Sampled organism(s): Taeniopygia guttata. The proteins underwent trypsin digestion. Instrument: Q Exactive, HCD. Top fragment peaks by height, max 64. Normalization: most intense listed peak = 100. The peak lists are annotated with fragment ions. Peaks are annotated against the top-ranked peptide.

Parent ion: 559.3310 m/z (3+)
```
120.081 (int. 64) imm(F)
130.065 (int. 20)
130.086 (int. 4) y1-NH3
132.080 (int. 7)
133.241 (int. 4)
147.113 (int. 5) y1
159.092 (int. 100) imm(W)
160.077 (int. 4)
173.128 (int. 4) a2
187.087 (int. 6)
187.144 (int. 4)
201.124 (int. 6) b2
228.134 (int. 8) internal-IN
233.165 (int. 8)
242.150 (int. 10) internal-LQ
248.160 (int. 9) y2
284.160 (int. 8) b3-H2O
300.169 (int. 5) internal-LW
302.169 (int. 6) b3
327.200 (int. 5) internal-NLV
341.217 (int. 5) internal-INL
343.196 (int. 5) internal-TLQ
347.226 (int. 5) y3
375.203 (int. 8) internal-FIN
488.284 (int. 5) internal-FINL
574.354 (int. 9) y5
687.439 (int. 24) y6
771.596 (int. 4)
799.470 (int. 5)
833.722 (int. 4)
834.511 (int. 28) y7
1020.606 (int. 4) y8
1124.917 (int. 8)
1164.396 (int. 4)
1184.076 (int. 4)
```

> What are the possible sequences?
- LSTLQLWFINLVTK 0.99

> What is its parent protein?
ATP synthase subunit a (ATP6, Q1W140), residues 43 to 56.

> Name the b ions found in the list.
b2 and b3.

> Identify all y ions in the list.
y1, y2, y3, y5, y6, y7 and y8.

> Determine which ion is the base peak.
What appears at m/z 159.092 is imm(W), namely the immonium ion of tryptophan.